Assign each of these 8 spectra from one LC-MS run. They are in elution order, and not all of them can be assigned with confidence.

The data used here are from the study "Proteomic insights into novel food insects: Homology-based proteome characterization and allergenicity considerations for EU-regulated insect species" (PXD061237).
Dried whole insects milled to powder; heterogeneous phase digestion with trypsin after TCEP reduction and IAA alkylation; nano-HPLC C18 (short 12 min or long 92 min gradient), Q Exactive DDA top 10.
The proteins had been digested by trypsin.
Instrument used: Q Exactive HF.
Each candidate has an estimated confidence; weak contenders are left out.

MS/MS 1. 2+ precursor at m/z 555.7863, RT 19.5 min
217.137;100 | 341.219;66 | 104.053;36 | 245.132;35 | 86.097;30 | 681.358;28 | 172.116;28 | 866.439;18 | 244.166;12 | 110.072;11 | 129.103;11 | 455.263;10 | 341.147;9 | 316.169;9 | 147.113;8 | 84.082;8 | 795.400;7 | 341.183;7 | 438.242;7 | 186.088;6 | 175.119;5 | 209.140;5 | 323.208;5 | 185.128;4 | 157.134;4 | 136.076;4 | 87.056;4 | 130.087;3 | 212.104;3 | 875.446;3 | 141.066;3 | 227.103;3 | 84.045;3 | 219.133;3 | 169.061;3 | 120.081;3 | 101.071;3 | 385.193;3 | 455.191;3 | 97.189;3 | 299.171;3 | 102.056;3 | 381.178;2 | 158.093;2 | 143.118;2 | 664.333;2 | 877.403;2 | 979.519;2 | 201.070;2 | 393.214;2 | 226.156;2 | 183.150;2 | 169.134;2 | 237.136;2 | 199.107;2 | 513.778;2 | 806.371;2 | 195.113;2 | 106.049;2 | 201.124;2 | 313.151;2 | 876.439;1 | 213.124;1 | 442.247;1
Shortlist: no peptide assigned

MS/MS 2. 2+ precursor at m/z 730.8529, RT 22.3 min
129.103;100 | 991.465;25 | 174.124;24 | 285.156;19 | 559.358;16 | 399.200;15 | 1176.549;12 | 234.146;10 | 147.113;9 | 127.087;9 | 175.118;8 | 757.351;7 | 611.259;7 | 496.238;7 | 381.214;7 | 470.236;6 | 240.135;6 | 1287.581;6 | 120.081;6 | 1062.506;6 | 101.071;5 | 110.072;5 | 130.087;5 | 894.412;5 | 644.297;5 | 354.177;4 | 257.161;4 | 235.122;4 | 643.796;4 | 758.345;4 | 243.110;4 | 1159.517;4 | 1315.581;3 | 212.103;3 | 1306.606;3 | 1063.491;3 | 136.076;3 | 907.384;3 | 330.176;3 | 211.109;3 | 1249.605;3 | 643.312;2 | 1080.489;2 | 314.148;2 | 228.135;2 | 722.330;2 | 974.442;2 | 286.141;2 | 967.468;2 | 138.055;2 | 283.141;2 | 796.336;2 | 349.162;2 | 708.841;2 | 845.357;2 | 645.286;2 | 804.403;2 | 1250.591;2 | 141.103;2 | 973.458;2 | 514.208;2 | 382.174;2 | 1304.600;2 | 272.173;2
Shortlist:
- [+57.0215]-VQNAPHNFDFSK	0.90
Mass error: +4.7 ppm
Backbone bonds with an ion: 11 of 11
Protein match: Vitellogenin A (VgA, A0A1L5LBJ0)
Peaks accounted for: imm(Q) 101.071, imm(H) 110.072, imm(F) 120.081, a(1)+ 129.103, y(1)-NH3+ 130.087, y(1)+ 147.113, y(2)+ 234.146, int QN 243.110, a(2)+ 257.161, int NAP 283.141, b(2)+ 285.156, int QNA 314.148, int PHN 349.162, y(3)+ 381.214, b(3)-NH3+ 382.174, b(3)+ 399.200, b(4)+ 470.236, y(4)+ 496.238, int HNFD 514.208, int PHNFD 611.259, y(5)+ 643.312, y(11)-H2O++ 643.796, y(11)-NH3++ 644.297, y(6)+ 757.351, y(7)+ 894.412, y(8)-H2O+ 973.458, y(8)-NH3+ 974.442, y(8)+ 991.465, y(9)+ 1062.506, b(9)+ 1080.489, y(10)-NH3+ 1159.517, y(10)+ 1176.549, y(11)-NH3+ 1287.581, y(11)+ 1304.600

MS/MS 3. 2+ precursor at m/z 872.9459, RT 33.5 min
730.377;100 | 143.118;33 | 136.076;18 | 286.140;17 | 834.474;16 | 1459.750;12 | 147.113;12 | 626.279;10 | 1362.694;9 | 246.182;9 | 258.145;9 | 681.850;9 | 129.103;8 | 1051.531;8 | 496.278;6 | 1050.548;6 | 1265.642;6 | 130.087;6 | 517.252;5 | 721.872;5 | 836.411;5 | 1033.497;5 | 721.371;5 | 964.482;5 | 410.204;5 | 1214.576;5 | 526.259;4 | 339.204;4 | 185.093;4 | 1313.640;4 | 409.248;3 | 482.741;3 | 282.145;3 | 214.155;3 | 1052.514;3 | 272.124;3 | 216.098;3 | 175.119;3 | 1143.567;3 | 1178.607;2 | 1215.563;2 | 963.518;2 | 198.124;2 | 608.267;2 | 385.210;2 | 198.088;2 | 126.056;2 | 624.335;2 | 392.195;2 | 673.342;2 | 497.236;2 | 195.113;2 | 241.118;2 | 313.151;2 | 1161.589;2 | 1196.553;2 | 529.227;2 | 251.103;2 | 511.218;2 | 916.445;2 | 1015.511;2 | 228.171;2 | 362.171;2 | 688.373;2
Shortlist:
- [+57.0215]-LDPPSQSEPLQSYVK	0.70
Peaks accounted for: y(1)-H2O+ 129.103, y(1)-NH3+ 130.087, imm(Y) 136.076, a(1)+ 143.118, y(1)+ 147.113, int PS 185.093, int PP 195.113, int SQ-H2O 198.088, int SQ 216.098, y(2)-H2O+ 228.171, y(2)+ 246.182, int SY 251.103, a(2)+ 258.145, int PPS 282.145, b(2)+ 286.140, int PSQ 313.151, int PLQ 339.204, y(3)+ 409.248, int PPSQ 410.204, y(4)+ 496.278, int PPSQS 497.236, int PSQSE 529.227, y(5)+ 624.335, int PPSQSE 626.279, y(12)-NH3++ 673.342, y(12)++ 681.850, int PLQSYV 688.373, y(13)-H2O++ 721.371, y(13)-H2O++ isotope 721.872, y(13)++ 730.377, y(7)+ 834.474, y(8)+ 963.518, y(9)+ 1050.548, y(10)-NH3+ 1161.589, y(10)+ 1178.607, y(11)+ 1265.642, y(12)+ 1362.694, y(13)+ 1459.750

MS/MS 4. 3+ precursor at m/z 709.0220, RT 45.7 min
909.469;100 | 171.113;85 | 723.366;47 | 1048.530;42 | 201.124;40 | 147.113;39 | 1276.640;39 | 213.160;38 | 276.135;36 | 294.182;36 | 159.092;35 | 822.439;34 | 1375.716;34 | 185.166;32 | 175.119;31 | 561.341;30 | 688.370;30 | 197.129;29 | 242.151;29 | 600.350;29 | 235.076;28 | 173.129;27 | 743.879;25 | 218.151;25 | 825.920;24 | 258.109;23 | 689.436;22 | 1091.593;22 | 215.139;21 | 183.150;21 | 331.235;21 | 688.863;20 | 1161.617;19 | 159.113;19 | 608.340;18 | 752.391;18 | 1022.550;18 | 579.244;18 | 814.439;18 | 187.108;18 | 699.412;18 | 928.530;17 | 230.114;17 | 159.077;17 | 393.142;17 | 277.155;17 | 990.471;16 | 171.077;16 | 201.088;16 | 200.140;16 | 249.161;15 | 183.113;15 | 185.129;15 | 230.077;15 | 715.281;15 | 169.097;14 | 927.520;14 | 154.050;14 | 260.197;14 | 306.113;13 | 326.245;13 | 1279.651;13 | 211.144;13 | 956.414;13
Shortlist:
- WNTDNTLGAEISVDNYLAK via the M+1 peak	0.90
Backbone bonds with an ion: 9 of 18
Protein match: Mitochondrial voltage-dependent anion channel (VDAC, M1PVC8)
Peaks accounted for: y(1)+ 147.113, imm(W) 159.092, y(2)-H2O+ 200.140, y(2)-NH3+ 201.124, y(2)+ 218.151, int LGA 242.151, int GAE 258.109, y(3)+ 331.235, int DNY 393.142, y(5)+ 608.340, y(13)-NH3++ 688.370, y(6)+ 723.366, y(7)+ 822.439, y(8)+ 909.469, b(9)-NH3+ 956.414, y(9)+ 1022.550, y(12)+ 1279.651, y(13)-NH3+ 1375.716

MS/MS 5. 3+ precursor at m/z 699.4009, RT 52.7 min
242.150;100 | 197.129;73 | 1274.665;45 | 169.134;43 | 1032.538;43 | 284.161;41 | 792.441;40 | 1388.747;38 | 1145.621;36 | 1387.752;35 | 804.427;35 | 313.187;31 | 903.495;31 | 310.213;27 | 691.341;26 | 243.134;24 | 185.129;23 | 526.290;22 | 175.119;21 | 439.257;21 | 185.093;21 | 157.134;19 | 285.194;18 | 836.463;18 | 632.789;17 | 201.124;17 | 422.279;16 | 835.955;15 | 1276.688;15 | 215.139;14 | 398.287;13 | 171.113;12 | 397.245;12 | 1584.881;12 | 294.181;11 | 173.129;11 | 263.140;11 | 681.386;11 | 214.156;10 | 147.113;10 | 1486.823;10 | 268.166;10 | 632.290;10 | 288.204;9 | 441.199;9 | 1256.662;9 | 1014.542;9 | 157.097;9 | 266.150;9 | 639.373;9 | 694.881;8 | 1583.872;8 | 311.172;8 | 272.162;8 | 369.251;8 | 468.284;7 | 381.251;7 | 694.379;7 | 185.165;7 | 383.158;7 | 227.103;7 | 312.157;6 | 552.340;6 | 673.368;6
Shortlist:
- AGLALSPVIELEVLD[-18.0106]GDKFK	0.45
- AGLALSPVIELEVLDGD[-18.0106]KFK	0.45
Protein match: Fatty acid-binding protein, muscle (P41509)
Peaks accounted for for the first candidate: y(1)+ 147.113, int SP-CO 157.097, int LA-CO 157.134, int PV-CO 169.134, int GL 171.113, int LS-CO 173.129, int SP 185.093, int LA 185.129, int PV 197.129, int LS 201.124, a(3)+ 214.156, int IE-CO 215.139, b(3)+ 242.150, int IE 243.134, int SPV-H2O 266.150, int ALS 272.162, int SPV 284.161, a(4)+ 285.194, y(2)+ 294.181, int PVI 310.213, b(4)+ 313.187, int LD[-18.0106]GD 383.158, int LSPV 397.245, y(3)+ 422.279, int PVIE 439.257, int PVIEL 552.340, int PVIELE 681.386, y(6)+ 691.341, y(12)++ 694.379, y(12)++ isotope 694.881, y(14)++ 792.441, y(7)+ 804.427, y(15)++ 835.955, y(15)++ isotope 836.463, y(8)+ 903.495, y(9)+ 1032.538, y(10)+ 1145.621, y(11)-H2O+ 1256.662, y(11)+ 1274.665, y(12)+ 1387.752, y(12)+ isotope 1388.747, y(13)+ 1486.823, y(14)+ 1583.872, y(14)+ isotope 1584.881

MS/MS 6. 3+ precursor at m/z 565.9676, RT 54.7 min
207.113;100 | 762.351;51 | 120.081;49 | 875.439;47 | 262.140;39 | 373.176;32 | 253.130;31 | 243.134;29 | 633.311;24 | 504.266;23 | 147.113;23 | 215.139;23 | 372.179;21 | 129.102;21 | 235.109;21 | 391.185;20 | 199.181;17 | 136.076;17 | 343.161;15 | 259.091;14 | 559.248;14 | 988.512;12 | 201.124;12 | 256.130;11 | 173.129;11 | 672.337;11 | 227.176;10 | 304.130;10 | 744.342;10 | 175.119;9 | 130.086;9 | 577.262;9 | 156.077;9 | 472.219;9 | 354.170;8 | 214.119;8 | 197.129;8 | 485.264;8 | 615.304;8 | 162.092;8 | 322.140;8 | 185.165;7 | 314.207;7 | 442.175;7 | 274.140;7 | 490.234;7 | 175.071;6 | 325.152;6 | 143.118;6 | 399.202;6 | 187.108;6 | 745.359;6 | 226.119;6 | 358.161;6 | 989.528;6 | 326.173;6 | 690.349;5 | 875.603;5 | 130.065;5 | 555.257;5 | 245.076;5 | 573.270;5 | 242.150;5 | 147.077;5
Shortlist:
- SFSSVSILLEEIEDK	0.99
Mass error: +11.5 ppm
Backbone bonds with an ion: 10 of 14
Protein match: Apolipophorins (Q9U943)
Peaks accounted for: imm(F) 120.081, y(1)-H2O+ 129.102, y(1)-NH3+ 130.086, int SS-CO 147.077, y(1)+ 147.113, int SI-CO 173.129, int SS 175.071, int SV 187.108, int IL-CO 199.181, int SI 201.124, a(2)+ 207.113, int LE-CO 215.139, int IL 227.176, b(2)+ 235.109, int LE 243.134, int ED 245.076, int SSV-H2O 256.130, int EE 259.091, y(2)+ 262.140, int SSV 274.140, b(3)-H2O+ 304.130, int SIL 314.207, b(3)+ 322.140, int IED 358.161, int LEE 372.179, y(3)-H2O+ 373.176, y(3)+ 391.185, int LLEE 485.264, b(5)-H2O+ 490.234, y(4)+ 504.266, b(6)-H2O+ 577.262, y(5)-H2O+ 615.304, y(5)+ 633.311, b(7)-H2O+ 690.349, y(6)-H2O+ 744.342, y(6)+ 762.351, y(7)+ 875.439, y(8)+ 988.512

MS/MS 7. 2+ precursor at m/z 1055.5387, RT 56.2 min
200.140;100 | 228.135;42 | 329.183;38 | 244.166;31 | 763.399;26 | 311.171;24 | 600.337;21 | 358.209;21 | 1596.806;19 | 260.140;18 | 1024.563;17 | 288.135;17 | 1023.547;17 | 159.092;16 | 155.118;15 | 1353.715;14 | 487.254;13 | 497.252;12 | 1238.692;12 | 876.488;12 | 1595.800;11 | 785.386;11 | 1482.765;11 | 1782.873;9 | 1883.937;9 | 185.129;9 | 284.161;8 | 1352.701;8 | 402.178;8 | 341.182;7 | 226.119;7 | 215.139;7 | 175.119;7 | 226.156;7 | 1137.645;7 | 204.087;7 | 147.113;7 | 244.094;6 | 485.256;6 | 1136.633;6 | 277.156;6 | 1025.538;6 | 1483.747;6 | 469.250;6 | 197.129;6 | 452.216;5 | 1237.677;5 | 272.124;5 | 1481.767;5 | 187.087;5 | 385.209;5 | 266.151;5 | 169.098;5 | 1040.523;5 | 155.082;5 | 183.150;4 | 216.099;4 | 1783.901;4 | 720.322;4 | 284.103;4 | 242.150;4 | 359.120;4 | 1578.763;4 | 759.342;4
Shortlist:
- [+57.0215]-GITWNEDTLFIYLENPK	0.75
Peaks accounted for: y(1)+ 147.113, imm(W) 159.092, int IT-H2O 197.129, a(2)+ 200.140, int IT 215.139, int NE-CO 216.099, y(2)-H2O+ 226.156, b(2)+ 228.135, int NE 244.094, y(2)+ 244.166, int TW-CO 260.140, int IY 277.156, int TW 288.135, b(3)-H2O+ 311.171, b(3)+ 329.183, y(3)-NH3+ 341.182, y(3)+ 358.209, int NED 359.120, int TWN 402.178, y(4)+ 487.254, b(4)-H2O+ 497.252, y(5)+ 600.337, y(6)+ 763.399, y(7)+ 876.488, y(8)+ 1023.547, y(9)+ 1136.633, y(9)+ isotope 1137.645, y(10)+ 1237.677, y(11)+ 1352.701, y(12)+ 1481.767, y(13)-NH3+ 1578.763, y(13)+ 1595.800, y(13)+ isotope 1596.806

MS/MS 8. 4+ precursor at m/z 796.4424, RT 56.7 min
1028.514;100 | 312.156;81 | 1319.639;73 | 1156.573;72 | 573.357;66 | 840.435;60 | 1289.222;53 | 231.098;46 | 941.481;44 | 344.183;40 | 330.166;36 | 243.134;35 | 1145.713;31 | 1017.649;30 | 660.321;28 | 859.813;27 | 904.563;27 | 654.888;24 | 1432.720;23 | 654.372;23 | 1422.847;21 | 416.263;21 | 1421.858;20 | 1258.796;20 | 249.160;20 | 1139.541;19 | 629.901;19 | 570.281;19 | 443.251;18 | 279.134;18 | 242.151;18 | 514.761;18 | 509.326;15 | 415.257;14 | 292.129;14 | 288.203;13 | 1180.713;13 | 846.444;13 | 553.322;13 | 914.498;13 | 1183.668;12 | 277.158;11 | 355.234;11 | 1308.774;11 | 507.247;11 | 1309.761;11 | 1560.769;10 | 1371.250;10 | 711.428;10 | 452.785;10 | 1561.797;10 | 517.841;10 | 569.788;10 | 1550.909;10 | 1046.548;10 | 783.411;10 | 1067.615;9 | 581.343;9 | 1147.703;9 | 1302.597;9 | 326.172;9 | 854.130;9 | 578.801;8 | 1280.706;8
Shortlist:
- VTELYPN[+0.9840]VLRPLLIQIYQSTGETHQIR	0.50
- VTELYPNVLRPLLIQ[+0.9840]IYQSTGETHQIR	0.20
- VTELYPNVLR[+0.9840]PLLIQIYQSTGETHQIR	0.10
- VTELYPNVLRPLLIQIYQSTGETHQIR via the M+1 peak	0.05
Peaks accounted for for the first candidate: int TE 231.098, int IQ 242.151, int EL 243.134, int LY-CO 249.160, int LY 277.158, y(2)+ 288.203, int YQ 292.129, b(3)-H2O+ 312.156, int TEL-H2O 326.172, b(3)+ 330.166, int TEL 344.183, int LIQ 355.234, a(4)+ 415.257, y(3)+ 416.263, b(4)+ 443.251, int TELY 507.247, y(9)++ 514.761, y(4)+ 553.322, y(10)-H2O++ 569.788, y(10)-NH3++ 570.281, int PN[+0.9840]VLR 581.343, y(5)+ 654.372, y(11)++ 660.321, y(6)+ 783.411, y(7)+ 840.435, y(22)+++ 859.813, y(8)+ 941.481, y(9)+ 1028.514, y(10)-NH3+ 1139.541, y(10)+ 1156.573, y(22)-NH3++ 1280.706, y(22)++ 1289.222, y(11)+ 1319.639, y(12)+ 1432.720, y(13)+ 1560.769